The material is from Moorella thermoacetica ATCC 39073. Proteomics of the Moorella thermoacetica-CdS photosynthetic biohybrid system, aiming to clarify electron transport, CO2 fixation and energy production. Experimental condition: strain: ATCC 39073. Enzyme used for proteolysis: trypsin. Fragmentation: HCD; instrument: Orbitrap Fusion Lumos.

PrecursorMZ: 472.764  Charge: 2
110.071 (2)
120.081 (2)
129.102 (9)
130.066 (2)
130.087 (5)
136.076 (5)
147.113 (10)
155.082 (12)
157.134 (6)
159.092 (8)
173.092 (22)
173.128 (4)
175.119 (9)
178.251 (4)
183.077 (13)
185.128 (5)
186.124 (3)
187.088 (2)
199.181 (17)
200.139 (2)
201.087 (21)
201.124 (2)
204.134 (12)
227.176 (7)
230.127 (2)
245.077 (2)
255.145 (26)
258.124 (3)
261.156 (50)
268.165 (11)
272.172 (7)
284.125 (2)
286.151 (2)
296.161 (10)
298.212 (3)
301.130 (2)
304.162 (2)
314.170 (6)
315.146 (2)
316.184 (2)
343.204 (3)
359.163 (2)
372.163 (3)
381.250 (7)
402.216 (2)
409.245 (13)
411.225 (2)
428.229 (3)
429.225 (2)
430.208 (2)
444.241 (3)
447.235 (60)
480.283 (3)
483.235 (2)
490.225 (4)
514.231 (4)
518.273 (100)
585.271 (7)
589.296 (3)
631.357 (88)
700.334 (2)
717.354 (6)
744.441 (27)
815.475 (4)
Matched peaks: {"y1 +K": 147.113, "y2 +G": 204.134, "y3 +G": 261.156, "y4 +W": 447.235, "y5 +A": 518.273, "y6 +L": 631.357, "y6²⁺": 316.184, "y7 +I": 744.441, "y8 +A": 815.475, "b2 +EA": 201.087, "b3 +I": 314.170, "y1-H2O": 129.102, "y1-NH3": 130.087, "y2-H2O": 186.124, "y4-H2O": 429.225, "y4-NH3": 430.208, "b2-H2O": 183.077, "b3-H2O": 296.161, "b4-H2O": 409.245, "b5-H2O": 480.283, "a2": 173.092, "internal AI-CO": 157.134, "internal AI": 185.128, "internal IL-CO": 199.181, "internal IL": 227.176, "internal AW-CO": 230.127, "internal AW": 258.124, "internal AIL": 298.212, "internal WGG": 301.130, "internal AWG": 315.146, "internal LAWG": 428.229, "imm(W)": 159.092}
Sequence: EAILAWGGK
Conf.: moderate
Not ruled out: EALLAWGGK (very weak)
Neutral mass: 943.513 Da